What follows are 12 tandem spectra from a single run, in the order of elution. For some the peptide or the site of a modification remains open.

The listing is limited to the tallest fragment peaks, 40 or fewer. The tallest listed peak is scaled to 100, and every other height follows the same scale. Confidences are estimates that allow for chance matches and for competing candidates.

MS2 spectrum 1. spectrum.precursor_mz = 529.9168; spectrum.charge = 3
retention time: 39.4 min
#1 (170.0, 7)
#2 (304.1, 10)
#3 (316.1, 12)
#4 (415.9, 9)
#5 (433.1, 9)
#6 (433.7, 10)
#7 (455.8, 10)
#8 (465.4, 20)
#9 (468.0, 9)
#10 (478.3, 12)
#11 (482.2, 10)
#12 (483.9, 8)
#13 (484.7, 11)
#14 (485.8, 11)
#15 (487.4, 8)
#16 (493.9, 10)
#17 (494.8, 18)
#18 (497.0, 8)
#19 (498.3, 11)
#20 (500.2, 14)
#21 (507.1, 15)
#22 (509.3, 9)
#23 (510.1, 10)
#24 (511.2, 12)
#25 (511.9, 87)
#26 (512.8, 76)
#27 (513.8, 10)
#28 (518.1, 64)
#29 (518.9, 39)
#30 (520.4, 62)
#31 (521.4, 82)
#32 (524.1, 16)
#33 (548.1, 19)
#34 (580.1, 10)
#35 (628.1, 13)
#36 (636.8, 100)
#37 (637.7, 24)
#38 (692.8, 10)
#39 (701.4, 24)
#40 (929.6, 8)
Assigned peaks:
- y2 +ER, 304.1
- y3 +E, 433.1
- y4 +D, 548.1
- y8, 929.6
- y8^2, 465.4
- y10^2 +TK, 580.1
- y11^2 +N, 636.8
- y12^2 +E, 701.4
- y12^3, 468.0
- b2 +WE, 316.1
- b9-H2O^2, 511.9
- y9-H2O^2 or b9^2, 520.4
- p-H2O^3, 524.1
Proposed peptides:
#1 WENTKPGNLDEER, 99%
Formula: C67H102N20O25 | Monoisotopic mass: 1586.7325 Da | Error: -2.5 ppm | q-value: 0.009 | Source protein: Uncharacterized protein (PMACD_LOCUS477, A0A821LAG4)

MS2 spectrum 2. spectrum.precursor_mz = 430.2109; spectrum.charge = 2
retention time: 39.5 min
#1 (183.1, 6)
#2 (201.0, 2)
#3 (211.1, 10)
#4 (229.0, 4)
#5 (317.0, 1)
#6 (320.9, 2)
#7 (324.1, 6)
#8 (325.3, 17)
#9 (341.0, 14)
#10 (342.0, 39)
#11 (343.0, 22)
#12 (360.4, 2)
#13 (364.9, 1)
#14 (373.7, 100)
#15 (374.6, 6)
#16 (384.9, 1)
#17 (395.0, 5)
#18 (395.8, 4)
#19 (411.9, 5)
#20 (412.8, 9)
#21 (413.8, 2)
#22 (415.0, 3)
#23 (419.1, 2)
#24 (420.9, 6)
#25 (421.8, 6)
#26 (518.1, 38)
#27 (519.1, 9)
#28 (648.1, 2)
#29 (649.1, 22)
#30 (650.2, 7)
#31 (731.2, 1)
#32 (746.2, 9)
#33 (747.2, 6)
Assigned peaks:
- y4, 518.1
- y5 +M, 649.1
- y5^2, 325.3
- y6 +P, 746.2
- y6^2, 373.7
- b2 +LP, 211.1
- b3 +M, 342.0
- b3-H2O, 324.1
- a2, 183.1
- y4+i, 519.1
- y5+i, 650.2
- y6+i, 747.2
Proposed peptides:
#1 LPMPC(+57.02)NK, 98%
Formula: C36H62N10O10S2 | Monoisotopic mass: 858.4092 Da | Error: -2.2 ppm | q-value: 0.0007

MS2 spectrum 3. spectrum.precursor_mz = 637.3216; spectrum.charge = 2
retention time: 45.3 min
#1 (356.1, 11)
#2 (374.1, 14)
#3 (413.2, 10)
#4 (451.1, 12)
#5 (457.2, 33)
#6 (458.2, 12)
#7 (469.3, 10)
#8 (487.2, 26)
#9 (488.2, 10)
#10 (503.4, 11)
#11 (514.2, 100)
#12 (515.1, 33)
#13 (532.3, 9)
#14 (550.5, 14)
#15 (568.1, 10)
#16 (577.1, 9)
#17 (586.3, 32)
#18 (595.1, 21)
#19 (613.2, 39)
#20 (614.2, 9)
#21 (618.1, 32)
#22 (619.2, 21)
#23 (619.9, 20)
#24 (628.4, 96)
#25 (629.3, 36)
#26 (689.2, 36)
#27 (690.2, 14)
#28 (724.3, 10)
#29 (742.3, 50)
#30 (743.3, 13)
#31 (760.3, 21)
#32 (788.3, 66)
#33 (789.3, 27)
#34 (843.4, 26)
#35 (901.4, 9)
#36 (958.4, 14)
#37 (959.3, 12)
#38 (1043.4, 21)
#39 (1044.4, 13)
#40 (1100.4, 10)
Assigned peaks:
- y4, 457.2
- y5 +G, 514.2
- y7 +VE, 742.3
- y8 +T, 843.4
- y10 +SL, 1043.4
- b5, 532.3
- b7 +VE, 760.3
- y7-H2O, 724.3
- b6-H2O, 613.2
- b4-H2O or y8-H2O^2, 413.2
- p-H2O^2, 628.4
- y4+i, 458.2
- y5+i, 515.1
- b6-H2O+i, 614.2
- y7+i, 743.3
- y10+i, 1044.4
Proposed peptides:
#1 TESLTVEGPANR, 90%
Formula: C52H88N16O21 | Monoisotopic mass: 1272.6310 Da | Error: -1.8 ppm | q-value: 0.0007 | Source protein: Uncharacterized protein (PIBRA_LOCUS5244, A0A9P0TBM8)

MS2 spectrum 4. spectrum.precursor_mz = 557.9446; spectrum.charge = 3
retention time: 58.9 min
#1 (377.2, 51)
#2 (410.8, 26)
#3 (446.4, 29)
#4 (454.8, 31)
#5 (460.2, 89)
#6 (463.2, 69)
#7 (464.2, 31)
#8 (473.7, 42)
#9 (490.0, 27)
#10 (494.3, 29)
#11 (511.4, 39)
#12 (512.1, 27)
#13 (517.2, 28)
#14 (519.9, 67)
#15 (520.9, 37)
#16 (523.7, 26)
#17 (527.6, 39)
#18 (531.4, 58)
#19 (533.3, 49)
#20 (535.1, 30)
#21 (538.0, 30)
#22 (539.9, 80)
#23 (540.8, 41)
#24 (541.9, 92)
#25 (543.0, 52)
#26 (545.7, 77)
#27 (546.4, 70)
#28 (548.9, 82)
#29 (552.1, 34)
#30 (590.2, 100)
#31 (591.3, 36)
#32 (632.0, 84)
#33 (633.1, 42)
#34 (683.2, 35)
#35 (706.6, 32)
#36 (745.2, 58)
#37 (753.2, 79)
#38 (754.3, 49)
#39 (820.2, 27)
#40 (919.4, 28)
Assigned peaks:
- y5, 533.3
- y6 +G, 590.2
- y7 +Y, 753.2
- y7^2, 377.2
- b7, 820.2
- b7^2, 410.8
- b8 +V, 919.4
- b8^2, 460.2
- b9^2 +Y, 541.9
- p-H2O^3, 552.1
- y6+i, 591.3
- y7+i, 754.3
Proposed peptides:
#1 KDFQSVDVYGTDLGK, 90%
Formula: C74H114N18O26 | Monoisotopic mass: 1670.8152 Da | Error: -1.9 ppm | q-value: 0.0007

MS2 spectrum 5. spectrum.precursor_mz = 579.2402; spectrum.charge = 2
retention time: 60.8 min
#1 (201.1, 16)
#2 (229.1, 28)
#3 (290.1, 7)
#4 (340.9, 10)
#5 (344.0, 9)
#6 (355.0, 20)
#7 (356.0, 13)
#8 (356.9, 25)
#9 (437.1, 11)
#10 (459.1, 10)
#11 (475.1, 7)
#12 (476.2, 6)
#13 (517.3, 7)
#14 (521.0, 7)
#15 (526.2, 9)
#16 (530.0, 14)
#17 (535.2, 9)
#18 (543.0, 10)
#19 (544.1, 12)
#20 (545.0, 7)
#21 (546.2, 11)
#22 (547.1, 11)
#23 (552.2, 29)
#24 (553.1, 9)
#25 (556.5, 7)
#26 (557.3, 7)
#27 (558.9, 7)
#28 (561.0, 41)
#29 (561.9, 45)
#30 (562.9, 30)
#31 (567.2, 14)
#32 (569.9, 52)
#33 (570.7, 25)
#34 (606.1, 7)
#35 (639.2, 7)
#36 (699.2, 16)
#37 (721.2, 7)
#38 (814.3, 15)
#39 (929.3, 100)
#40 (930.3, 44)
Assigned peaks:
- y2 +DR, 290.1
- y3 +F, 437.1
- y4 +D, 552.2
- y5 +F, 699.2
- y6 +D, 814.3
- y7 +D, 929.3
- b2 +VE, 229.1
- b3 +D, 344.0
- b4 +D, 459.1
- b5 +F, 606.1
- b6 +D, 721.2
- y4-NH3, 535.2
- a2, 201.1
- p-H2O^2, 569.9
- y4+i, 553.1
- y7+i, 930.3
Proposed peptides:
#1 VEDDFDFDR, 99%
Formula: C50H68N12O20 | Monoisotopic mass: 1156.4673 Da | Error: -1.2 ppm | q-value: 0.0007

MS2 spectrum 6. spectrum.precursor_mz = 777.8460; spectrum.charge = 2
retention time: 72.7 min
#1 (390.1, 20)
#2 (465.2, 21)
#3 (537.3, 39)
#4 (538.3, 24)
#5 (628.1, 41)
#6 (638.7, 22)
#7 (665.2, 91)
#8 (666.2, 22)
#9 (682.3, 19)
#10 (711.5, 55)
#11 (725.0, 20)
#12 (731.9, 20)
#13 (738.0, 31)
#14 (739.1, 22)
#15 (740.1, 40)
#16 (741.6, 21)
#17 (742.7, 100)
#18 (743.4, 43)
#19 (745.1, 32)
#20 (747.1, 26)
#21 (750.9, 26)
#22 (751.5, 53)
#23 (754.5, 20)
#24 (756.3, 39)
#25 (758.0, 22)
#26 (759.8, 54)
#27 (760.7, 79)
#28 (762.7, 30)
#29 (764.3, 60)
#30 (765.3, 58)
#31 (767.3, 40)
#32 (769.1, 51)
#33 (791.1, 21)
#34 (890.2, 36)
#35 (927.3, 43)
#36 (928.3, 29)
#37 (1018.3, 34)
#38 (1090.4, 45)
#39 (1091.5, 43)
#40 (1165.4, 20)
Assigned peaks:
- y4, 390.1
- y5 +F, 537.3
- y6 +Q, 665.2
- y7 +V, 764.3
- y8 +Y, 927.3
- y9 +Y, 1090.4
- y11^2 +GE, 638.7
- b4, 465.2
- b5 +Y, 628.1
- b6 +Y, 791.1
- b7 +V, 890.2
- b8 +Q, 1018.3
- b9 +F, 1165.4
- p-H2O^2, 769.1
- y6+i, 666.2
- y8+i, 928.3
Proposed peptides:
#1 DYGEYYVQFGSAR, 99%
Formula: C71H95N17O23 | Monoisotopic mass: 1553.6787 Da | Error: -0.8 ppm | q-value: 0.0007

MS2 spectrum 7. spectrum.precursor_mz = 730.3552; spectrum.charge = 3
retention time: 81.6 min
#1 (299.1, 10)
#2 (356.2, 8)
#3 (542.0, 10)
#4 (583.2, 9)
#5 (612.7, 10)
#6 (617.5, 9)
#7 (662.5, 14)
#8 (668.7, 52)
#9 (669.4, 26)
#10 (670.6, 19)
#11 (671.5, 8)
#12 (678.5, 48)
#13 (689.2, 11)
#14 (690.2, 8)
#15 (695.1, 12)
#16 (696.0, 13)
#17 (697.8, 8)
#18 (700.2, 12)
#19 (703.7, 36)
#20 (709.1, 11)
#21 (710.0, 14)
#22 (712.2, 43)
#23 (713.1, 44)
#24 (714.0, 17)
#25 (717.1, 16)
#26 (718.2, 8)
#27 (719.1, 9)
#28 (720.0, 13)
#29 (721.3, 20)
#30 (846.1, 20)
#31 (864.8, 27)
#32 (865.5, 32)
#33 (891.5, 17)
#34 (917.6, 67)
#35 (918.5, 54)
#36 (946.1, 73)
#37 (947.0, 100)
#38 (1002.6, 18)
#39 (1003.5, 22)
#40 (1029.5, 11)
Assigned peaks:
- y11^2, 689.2
- y15^2, 917.6
- y16^2 +G, 946.1
- y17^2 +I, 1002.6
- y17^3, 668.7
- b3 +ANI, 299.1
- b4 +G, 356.2
Proposed peptides:
#1 ANIGPDMNLHYNLNGIYNR, 90%
Formula: C95H145N29O29S | Monoisotopic mass: 2188.0484 Da | Error: -2.1 ppm | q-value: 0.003

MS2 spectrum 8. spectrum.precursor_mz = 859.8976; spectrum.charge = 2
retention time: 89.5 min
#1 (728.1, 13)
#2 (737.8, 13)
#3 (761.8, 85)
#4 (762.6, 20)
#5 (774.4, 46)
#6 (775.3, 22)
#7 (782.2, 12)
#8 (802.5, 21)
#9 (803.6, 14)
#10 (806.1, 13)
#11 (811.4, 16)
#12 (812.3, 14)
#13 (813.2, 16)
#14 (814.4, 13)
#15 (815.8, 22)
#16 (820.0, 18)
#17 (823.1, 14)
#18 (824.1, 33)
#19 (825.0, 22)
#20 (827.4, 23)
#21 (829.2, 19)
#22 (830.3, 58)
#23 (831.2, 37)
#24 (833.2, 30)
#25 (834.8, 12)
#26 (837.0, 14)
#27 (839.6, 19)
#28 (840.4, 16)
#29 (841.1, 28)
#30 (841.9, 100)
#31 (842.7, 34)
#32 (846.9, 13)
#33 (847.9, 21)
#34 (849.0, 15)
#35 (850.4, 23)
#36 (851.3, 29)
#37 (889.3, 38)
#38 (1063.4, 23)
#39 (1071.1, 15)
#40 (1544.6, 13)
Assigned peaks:
- y6, 774.4
- y7 +D, 889.3
- b8, 830.3
- b14, 1544.6
- b8-NH3, 813.2
- y6+i, 775.3
- b8+i, 831.2
Proposed peptides:
#1 (+42.01)-SASLDSNLDPMEEIR, 60%

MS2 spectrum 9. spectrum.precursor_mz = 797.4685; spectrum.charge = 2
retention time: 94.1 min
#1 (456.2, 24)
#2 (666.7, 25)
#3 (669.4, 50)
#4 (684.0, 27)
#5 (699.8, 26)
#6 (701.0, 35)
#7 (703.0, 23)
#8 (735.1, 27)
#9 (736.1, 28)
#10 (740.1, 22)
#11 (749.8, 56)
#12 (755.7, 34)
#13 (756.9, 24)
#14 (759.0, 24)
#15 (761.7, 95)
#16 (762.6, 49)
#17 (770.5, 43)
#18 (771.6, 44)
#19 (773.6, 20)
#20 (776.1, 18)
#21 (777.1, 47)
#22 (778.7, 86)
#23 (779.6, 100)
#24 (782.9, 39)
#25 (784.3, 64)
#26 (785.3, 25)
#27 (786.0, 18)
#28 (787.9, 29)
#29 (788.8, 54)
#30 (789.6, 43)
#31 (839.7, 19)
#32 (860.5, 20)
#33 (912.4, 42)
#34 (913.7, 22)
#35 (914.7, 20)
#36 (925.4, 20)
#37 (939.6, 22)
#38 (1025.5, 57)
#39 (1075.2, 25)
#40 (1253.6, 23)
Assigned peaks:
- y6, 669.4
- y7 +D, 784.3
- y8 +K, 912.4
- y9 +I, 1025.5
- y11 +DI, 1253.6
- y12^2 +L, 684.0
- b4, 456.2
- b8, 925.4
- p-H2O^2, 788.8
- y7+i, 785.3
Proposed peptides:
#1 NILDIIKDNPALVR, 99%
Formula: C71H124N20O21 | Monoisotopic mass: 1592.9250 Da | Error: -1.6 ppm | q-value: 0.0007 | Source protein: Uncharacterized protein (PMACD_LOCUS5459, A0A821QV38)

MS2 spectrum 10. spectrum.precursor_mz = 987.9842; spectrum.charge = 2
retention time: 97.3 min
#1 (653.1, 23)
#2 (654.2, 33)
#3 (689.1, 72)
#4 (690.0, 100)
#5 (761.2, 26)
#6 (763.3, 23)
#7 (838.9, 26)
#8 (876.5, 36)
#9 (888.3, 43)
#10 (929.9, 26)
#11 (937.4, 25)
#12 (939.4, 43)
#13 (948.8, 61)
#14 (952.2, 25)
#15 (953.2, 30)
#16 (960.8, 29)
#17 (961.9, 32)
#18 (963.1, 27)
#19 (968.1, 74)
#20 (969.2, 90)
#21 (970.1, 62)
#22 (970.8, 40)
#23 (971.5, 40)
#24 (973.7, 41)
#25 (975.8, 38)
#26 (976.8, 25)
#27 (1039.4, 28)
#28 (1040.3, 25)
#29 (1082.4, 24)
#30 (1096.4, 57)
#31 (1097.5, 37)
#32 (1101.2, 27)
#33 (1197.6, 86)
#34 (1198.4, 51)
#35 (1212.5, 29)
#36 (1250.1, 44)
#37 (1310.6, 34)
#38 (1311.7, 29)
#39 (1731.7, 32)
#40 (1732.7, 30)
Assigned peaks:
- y6, 763.3
- y7 +L, 876.5
- y8 +Y, 1039.4
- y9 +G, 1096.4
- y10 +T, 1197.6
- y11 +I, 1310.6
- b11, 1212.5
- b15, 1731.7
- b7-NH3, 761.2
- b10-NH3, 1082.4
- y9+i, 1097.5
- y10+i, 1198.4
- y11+i, 1311.7
- b15+i, 1732.7
Proposed peptides:
#1 MNANSFITGYLYNELPK, 45%
#2 MNANSFITGYLYNEIPK, 45%

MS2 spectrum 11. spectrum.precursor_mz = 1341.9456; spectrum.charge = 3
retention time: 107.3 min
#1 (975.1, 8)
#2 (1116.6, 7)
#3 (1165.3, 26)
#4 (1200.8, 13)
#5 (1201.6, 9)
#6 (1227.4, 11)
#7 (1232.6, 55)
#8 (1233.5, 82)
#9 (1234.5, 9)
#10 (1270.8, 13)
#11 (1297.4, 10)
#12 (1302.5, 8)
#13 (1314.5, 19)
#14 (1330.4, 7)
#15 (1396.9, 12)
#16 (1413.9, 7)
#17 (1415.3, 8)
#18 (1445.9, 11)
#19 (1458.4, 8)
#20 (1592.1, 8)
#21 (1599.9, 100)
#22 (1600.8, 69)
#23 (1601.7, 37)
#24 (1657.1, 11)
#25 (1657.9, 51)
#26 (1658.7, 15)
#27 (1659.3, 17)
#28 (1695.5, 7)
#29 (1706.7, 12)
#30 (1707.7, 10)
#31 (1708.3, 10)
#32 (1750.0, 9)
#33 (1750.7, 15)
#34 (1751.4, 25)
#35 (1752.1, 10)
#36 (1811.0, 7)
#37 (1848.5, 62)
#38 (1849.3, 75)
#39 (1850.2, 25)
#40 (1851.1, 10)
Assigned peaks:
- y18^2, 1116.6
- y19^2 +P, 1165.3
- y20^2 +A, 1200.8
- y22^2 +EV, 1314.5
- y27^2, 1599.9
- y28^2 +D, 1657.1
- y29^2 +V, 1706.7
- y30^2 +S, 1750.7
- y32^2 +PV, 1848.5
- y32^3, 1232.6
Proposed peptides:
#1 QSIPVSVDPC(+57.02)IEAEVAPIEYSFHEGWMFC(+57.02)LGNGER, 90%
Formula: C178H263N45O56S3 | Monoisotopic mass: 4022.8277 Da | Error: -3.2 ppm | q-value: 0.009 | Source protein: Uncharacterized protein (PMACD_LOCUS7006, A0A821S3K4)

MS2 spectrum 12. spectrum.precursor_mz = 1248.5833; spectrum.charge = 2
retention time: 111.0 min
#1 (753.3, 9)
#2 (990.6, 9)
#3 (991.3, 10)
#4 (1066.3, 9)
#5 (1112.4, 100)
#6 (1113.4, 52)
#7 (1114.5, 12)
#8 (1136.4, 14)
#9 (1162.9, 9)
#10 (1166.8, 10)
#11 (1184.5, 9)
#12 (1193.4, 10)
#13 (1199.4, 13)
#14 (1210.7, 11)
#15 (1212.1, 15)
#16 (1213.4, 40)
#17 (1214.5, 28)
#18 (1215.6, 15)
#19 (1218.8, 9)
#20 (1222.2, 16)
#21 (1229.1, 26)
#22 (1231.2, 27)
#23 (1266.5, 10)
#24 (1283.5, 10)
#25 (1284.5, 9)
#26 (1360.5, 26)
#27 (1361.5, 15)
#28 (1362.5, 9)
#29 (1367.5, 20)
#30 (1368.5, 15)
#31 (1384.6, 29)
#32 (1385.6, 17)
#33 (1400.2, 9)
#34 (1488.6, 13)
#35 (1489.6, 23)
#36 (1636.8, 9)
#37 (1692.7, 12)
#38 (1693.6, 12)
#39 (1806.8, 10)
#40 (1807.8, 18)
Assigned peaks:
- y6, 753.3
- y9 +PDF, 1112.4
- y10 +T, 1213.4
- y11 +F, 1360.5
- y12 +Q, 1488.6
- y14 +GF, 1692.7
- y15 +N, 1806.8
- b10, 1136.4
- b11 +F, 1283.5
- b12 +T, 1384.6
- b9-NH3, 991.3
- b11-NH3, 1266.5
- b12-NH3, 1367.5
- y9+i, 1113.4
- y10+i, 1214.5
- b11+i, 1284.5
- y11+i, 1361.5
- b12-NH3+i, 1368.5
- b12+i, 1385.6
- y14+i, 1693.6
Proposed peptides:
#1 DAYQLVNGFQFTPDFFC(+57.02)ASLR, 90%
Formula: C115H162N28O33S | Monoisotopic mass: 2495.1580 Da | Error: -2.4 ppm | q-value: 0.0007

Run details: The sample was taken from Pieris rapae rapae. Conditions of this sample: health: wild-caught adult male. Protease: trypsin. MS instrument: Orbitrap Fusion Lumos | fragmentation: CID. Fragments were measured at unit resolution, so match them within 0.5 m/z.